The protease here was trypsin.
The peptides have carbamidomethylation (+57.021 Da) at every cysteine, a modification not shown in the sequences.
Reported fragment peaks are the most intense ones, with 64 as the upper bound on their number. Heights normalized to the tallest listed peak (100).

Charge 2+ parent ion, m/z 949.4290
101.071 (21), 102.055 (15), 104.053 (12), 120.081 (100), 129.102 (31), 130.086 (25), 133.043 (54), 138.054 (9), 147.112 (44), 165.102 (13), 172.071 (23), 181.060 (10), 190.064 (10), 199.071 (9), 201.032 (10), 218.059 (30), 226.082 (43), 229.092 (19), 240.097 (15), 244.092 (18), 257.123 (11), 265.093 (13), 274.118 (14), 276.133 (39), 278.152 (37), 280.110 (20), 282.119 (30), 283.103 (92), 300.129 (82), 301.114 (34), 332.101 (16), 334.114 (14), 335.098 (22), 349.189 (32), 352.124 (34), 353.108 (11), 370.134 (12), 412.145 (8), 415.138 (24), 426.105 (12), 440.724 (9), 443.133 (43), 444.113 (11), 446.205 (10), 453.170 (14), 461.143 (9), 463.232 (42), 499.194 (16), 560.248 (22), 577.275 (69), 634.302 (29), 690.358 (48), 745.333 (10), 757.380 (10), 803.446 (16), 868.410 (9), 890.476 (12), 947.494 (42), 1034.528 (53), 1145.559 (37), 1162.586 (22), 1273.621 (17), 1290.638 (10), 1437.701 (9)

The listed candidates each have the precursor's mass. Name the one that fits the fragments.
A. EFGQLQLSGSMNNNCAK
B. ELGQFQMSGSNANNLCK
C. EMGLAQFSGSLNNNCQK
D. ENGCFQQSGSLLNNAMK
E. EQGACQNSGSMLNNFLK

Candidate D. Matched fragment ions of the b and y series: 1 for A, 1 for B, 1 for C, 16 for D and 1 for E.

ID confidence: 99%
Annotated peaks: 147.112: y1; 278.152: y2; 349.189: y3; 463.232: y4; 577.275: y5; 690.358: y6; 803.446: y7; 890.476: y8; 947.494: y9; 1034.528: y10; 1162.586: y11; 1290.638: y12; 1437.701: y13; 244.092: b2; 301.114: b3; 461.143: b4; 129.102: y1-H2O; 130.086: y1-NH3; 446.205: y4-NH3; 560.248: y5-NH3; 1145.559: y11-NH3; 1273.621: y12-NH3; 226.082: b2-H2O; 283.103: b3-H2O; 443.133: b4-H2O; 444.113: b4-NH3; 102.055: a1; 172.071: int. NG; 190.064: int. GC-CO; 218.059: int. GC; 229.092: int. NN; 257.123: int. QQ; 276.133: int. FQ; 300.129: int. NNA; 332.101: int. NGC; 101.071: Q immonium; 104.053: M immonium; 120.081: F immonium; 133.043: C(cam) immonium